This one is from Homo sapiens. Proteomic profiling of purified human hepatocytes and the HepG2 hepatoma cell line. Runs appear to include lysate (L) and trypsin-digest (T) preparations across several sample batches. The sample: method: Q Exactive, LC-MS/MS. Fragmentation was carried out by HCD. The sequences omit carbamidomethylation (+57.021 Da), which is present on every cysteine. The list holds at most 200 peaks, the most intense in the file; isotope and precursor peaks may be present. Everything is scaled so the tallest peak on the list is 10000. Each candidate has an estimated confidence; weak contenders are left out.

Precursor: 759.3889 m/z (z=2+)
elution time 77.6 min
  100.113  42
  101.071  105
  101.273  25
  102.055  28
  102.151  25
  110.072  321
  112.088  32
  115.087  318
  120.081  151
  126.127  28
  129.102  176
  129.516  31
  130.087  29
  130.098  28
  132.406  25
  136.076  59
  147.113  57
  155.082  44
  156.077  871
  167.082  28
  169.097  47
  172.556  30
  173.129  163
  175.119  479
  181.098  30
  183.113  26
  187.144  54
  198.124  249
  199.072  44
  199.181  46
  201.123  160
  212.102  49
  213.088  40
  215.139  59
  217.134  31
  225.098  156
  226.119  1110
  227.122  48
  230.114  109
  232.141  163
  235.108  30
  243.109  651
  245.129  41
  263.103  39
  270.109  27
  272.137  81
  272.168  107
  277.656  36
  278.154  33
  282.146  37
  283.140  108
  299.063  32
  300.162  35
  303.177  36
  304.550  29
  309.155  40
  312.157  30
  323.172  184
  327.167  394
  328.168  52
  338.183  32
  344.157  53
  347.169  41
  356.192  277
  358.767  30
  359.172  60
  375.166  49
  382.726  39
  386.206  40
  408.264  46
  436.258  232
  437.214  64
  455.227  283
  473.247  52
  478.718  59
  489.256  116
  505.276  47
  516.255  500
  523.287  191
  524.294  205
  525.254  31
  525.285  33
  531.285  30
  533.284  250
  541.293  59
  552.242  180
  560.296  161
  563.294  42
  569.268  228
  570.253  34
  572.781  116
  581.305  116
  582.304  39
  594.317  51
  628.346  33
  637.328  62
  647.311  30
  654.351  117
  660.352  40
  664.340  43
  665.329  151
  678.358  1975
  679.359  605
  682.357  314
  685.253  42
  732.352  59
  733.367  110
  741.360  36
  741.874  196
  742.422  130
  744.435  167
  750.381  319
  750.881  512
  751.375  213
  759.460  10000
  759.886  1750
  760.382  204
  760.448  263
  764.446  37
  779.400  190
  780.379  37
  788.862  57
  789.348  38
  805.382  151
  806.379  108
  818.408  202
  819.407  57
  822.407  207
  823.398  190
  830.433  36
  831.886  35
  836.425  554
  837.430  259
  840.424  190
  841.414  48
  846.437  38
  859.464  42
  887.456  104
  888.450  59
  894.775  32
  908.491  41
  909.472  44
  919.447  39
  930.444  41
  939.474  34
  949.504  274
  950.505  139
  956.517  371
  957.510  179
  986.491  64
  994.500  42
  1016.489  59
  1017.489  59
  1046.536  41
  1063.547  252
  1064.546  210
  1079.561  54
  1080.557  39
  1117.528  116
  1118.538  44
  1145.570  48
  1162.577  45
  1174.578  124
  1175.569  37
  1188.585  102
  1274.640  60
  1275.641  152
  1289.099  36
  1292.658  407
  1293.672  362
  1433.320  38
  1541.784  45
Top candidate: PQTQNLGTPGPALSH [0.99]
Share of listed intensity explained: 42% | Protein: Vinexin (SORBS3, O60504) | Location: 578-592 | Observed mass: 1516.763 Da
Interpreted peaks:
- 156.077: y1
- 243.109: y2
- 356.192: y3
- 581.305: y6
- 678.358: y7
- 779.400: y8
- 836.425: y9
- 949.504: y10
- 1063.547: y11
- 1292.658: y13
- 226.119: b2
- 327.167: b3
- 455.227: b4
- 569.268: b5
- 682.357: b6
- 840.424: b8
- 994.500: b10
- 1162.577: b12
- 225.098: y2-H2O
- 338.183: y3-H2O
- 563.294: y6-H2O
- 660.352: y7-H2O
- 818.408: y9-H2O
- 1046.536: y11-NH3
- 1174.578: y12-NH3
- 1274.640: y13-H2O
- 1275.641: y13-NH3
- 309.155: b3-H2O
- 437.214: b4-H2O
- 552.242: b5-NH3
- 664.340: b6-H2O
- 665.329: b6-NH3
- 822.407: b8-H2O
- 823.398: b8-NH3
- 1145.570: b12-NH3
- 198.124: a2
- 750.381: precursor-H2O 2+
- 750.881: precursor-NH3 2+
- 155.082: int PG
- 169.097: int PA
- 173.129: int LS-CO
- 183.113: int LS-H2O
- 201.123: int LS
- 212.102: int QT-H2O
- 230.114: int QT
- 323.172: int PGPA
- 344.157: int TQN
- 386.206: int NLGT
- 436.258: int PGPAL
- 523.287: int PGPALS
- 101.071: imm. Q
- 110.072: imm. H
- 227.122: b2 iso1
- 328.168: b3 iso1
- 582.304: y6 iso1
- 679.359: y7 iso1
- 819.407: y9-H2O iso1
- 837.430: y9 iso1
- 950.505: y10 iso1
- 1064.546: y11 iso1
- 1293.672: y13 iso1